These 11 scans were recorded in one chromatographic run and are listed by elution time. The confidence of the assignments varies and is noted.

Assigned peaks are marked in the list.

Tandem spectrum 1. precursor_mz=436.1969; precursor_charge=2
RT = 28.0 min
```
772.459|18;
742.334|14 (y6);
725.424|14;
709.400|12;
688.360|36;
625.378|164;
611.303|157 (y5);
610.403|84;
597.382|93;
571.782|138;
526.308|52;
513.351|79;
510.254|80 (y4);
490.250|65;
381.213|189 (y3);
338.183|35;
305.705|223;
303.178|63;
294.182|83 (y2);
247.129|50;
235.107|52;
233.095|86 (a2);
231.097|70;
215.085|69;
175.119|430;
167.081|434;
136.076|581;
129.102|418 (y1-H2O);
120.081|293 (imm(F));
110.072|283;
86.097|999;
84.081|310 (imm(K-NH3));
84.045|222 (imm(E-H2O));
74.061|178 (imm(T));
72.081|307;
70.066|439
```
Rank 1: EMTESFK (strong, 90%)
Chemical formula: C37H58N8O14S | Share of listed intensity explained: 30% | Bond coverage: 5 of 6

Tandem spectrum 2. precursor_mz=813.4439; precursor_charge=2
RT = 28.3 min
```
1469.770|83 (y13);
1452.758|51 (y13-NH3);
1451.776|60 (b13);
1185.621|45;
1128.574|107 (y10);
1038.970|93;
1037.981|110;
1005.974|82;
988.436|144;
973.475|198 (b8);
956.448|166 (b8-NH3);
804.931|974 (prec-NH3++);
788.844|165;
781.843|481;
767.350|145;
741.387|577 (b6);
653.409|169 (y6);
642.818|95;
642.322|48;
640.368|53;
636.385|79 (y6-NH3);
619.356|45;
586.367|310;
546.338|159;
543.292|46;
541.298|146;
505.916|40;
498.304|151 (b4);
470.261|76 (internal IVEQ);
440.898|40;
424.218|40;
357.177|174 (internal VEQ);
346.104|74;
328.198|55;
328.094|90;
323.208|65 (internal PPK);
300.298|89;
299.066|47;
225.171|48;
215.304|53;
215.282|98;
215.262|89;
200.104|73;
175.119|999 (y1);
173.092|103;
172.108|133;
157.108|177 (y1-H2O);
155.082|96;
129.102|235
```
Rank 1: RIVEQDTMPPKGVR (strong, 90%)
Chemical formula: C69H120N22O21S | Share of listed intensity explained: 53% | Bond coverage: 5 of 13

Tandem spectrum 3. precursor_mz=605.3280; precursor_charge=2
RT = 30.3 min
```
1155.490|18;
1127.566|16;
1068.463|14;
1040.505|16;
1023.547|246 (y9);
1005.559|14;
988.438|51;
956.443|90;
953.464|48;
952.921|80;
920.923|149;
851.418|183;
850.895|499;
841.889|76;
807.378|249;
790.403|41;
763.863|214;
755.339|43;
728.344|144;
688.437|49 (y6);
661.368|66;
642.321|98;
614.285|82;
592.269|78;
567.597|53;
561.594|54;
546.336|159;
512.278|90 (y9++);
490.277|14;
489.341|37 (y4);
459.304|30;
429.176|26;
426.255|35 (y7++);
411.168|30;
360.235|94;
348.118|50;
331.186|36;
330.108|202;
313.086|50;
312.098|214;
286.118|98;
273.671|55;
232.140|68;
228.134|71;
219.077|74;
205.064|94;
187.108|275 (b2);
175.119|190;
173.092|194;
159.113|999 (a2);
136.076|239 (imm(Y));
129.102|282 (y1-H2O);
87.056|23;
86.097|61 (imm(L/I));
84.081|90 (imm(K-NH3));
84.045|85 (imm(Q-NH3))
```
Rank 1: SVGDYAQTLKK (strong, 90%)
Chemical formula: C53H88N14O18 | Share of listed intensity explained: 38% | Bond coverage: 4 of 10

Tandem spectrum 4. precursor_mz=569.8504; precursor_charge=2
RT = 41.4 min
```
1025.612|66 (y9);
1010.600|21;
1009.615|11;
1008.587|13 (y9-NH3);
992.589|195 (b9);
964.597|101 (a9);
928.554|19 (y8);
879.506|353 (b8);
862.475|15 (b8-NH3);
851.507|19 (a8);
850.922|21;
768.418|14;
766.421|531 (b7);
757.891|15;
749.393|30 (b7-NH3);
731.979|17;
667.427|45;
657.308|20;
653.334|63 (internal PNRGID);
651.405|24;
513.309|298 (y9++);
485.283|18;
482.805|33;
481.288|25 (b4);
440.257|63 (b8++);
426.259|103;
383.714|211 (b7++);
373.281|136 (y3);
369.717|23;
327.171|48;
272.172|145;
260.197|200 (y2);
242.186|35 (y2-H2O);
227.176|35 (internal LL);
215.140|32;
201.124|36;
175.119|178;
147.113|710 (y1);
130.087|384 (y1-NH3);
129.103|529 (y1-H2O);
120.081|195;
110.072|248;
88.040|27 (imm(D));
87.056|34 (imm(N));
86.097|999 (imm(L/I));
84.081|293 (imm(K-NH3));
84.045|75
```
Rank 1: IPNRGIDLLK (very strong, 99%)
Chemical formula: C51H91N15O14 | Share of listed intensity explained: 80% | Bond coverage: 6 of 9

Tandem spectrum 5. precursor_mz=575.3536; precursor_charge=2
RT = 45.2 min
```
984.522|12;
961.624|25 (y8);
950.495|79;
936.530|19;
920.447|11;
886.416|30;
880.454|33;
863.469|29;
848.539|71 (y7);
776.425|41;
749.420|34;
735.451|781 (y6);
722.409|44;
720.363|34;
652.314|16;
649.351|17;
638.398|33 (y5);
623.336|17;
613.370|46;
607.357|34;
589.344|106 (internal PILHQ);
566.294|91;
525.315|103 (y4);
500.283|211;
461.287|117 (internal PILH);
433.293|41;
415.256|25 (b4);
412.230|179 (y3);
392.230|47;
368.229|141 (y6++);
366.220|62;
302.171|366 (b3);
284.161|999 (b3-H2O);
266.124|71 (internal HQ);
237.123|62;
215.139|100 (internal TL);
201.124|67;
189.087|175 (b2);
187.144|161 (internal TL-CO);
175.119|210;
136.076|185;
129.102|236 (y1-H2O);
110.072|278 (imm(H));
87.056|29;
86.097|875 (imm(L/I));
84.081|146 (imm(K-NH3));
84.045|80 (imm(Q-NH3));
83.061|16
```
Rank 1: STLIPILHQK (very strong, 99%)
Chemical formula: C53H92N14O14 | Share of listed intensity explained: 77% | Bond coverage: 6 of 9

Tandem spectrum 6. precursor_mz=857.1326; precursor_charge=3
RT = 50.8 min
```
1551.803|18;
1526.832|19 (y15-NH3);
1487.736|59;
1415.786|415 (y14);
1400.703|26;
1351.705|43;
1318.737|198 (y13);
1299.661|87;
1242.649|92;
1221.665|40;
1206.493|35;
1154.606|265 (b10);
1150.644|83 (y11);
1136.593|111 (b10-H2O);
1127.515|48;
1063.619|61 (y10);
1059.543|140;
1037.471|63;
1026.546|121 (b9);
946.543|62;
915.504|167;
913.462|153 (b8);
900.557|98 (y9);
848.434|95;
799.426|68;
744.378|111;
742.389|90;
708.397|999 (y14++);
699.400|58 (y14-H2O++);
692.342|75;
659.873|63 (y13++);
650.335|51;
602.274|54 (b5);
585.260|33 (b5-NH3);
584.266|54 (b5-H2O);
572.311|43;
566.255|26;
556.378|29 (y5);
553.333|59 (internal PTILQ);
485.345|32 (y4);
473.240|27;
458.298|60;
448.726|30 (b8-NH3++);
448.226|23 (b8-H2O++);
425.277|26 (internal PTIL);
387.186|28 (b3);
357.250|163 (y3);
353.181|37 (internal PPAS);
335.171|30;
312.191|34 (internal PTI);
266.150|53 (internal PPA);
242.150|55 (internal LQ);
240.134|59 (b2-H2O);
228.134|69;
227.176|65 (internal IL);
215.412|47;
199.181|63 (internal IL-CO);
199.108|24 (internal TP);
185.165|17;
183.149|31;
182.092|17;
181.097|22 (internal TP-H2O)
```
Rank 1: EKENTPTILQPPASYSGTVAKPLK (very strong, 99%)
Chemical formula: C115H189N29O37 | Share of listed intensity explained: 67% | Bond coverage: 12 of 23

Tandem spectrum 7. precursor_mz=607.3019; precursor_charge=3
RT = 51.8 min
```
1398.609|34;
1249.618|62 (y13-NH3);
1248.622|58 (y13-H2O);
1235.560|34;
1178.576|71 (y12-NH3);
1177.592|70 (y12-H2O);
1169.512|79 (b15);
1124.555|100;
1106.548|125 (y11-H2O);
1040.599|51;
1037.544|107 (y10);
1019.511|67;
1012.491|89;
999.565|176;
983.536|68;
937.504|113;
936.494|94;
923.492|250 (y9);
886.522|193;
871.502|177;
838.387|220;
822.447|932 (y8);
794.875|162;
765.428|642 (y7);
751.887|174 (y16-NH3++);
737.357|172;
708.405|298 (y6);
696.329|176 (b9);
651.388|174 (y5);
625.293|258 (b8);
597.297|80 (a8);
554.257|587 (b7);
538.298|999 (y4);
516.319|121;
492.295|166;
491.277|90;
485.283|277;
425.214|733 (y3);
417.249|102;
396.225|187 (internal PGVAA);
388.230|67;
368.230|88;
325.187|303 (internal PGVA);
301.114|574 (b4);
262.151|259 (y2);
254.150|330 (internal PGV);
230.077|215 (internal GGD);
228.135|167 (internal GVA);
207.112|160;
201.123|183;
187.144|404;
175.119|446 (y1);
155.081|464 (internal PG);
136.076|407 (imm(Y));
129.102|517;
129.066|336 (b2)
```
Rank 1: AGGDPGVAASNTGGGLLYSR (very strong, 99%)
Chemical formula: C76H122N24O28 | Share of listed intensity explained: 71% | Bond coverage: 15 of 19

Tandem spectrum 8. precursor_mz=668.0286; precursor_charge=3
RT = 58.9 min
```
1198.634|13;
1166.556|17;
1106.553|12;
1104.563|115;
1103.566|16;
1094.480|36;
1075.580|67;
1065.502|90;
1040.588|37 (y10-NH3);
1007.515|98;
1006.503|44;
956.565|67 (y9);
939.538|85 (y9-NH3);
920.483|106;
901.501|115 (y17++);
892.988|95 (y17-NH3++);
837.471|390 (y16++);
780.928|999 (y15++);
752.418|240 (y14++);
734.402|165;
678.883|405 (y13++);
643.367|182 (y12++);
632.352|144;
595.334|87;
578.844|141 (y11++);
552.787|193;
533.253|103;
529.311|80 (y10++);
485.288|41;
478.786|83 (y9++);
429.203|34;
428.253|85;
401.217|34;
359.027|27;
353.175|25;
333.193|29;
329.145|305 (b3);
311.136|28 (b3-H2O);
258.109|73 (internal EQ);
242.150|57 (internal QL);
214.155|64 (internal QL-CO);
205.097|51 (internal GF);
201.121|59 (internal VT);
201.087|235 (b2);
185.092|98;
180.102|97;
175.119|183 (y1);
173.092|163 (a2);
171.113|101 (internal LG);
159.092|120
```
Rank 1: AEQLGFAEVTPVTGASLRR (very strong, 99%)
Chemical formula: C87H144N26O28 | Share of listed intensity explained: 69% | Bond coverage: 10 of 18

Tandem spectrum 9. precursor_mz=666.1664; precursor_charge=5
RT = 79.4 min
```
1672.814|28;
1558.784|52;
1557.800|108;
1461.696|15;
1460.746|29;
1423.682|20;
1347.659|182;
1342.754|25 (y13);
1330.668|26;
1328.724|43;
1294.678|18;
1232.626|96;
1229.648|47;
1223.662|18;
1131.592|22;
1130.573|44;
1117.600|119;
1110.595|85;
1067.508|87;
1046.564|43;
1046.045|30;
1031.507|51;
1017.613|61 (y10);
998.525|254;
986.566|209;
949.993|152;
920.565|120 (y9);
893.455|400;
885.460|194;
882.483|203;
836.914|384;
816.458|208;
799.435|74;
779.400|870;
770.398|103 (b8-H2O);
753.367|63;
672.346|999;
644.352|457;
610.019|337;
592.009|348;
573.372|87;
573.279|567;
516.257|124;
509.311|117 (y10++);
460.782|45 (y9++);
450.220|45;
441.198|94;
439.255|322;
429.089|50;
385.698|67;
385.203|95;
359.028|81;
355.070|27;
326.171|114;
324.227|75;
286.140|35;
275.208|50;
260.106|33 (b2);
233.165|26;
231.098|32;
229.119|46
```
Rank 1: MQAAATLTEVANGIESLGVKPDLPPPPSKAPVK (weak, 60%)

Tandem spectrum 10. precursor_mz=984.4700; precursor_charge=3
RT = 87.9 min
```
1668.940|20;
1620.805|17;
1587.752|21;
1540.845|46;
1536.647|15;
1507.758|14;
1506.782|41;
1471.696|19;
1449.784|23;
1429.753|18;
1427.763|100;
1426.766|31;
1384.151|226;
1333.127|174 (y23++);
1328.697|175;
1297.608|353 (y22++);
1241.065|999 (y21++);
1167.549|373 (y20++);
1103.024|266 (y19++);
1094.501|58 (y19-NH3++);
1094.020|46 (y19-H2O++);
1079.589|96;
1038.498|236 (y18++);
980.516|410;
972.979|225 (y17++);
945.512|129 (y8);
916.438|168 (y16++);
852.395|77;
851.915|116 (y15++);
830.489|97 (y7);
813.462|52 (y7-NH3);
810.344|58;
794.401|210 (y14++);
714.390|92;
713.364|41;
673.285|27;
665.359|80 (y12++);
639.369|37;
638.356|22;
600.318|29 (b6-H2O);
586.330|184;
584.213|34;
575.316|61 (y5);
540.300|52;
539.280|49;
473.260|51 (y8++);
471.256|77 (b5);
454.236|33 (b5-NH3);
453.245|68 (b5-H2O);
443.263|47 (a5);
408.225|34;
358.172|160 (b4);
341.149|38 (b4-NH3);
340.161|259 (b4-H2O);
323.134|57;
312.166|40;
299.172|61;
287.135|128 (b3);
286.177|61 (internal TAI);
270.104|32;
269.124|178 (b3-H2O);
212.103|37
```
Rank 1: GQTAIFEEMIEDEEGLVDDRVPTTTR (very strong, 98%)
Chemical formula: C124H199N33O48S | Share of listed intensity explained: 68% | Bond coverage: 14 of 25

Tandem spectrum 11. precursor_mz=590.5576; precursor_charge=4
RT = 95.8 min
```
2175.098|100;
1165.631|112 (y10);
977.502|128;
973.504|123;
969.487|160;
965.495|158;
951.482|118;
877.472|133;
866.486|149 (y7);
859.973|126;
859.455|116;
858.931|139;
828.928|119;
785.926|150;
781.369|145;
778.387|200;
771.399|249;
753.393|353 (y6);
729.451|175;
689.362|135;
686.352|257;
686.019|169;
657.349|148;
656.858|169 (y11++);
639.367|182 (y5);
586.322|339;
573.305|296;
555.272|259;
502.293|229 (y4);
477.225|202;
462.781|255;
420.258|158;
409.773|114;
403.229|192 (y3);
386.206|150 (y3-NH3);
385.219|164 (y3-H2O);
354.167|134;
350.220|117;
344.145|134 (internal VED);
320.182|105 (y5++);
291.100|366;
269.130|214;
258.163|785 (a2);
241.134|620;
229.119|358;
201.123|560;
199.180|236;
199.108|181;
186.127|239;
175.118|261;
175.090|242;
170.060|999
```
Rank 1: WVEDLFEKFGELLNHVQQK (strong, 90%)
Chemical formula: C110H163N27O31 | Share of listed intensity explained: 23% | Bond coverage: 7 of 18

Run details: The specimen is from Mus musculus. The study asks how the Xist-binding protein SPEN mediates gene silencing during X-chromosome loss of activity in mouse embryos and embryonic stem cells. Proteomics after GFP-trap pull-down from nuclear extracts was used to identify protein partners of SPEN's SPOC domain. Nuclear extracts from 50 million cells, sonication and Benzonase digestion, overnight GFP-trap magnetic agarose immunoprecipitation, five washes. Sample details: material: nuclear extract; extract: GFP-trap immunoprecipitate. Digestion protease: trypsin. For these measurements the instrument was Q Exactive HF-X and fragmentation was done by HCD.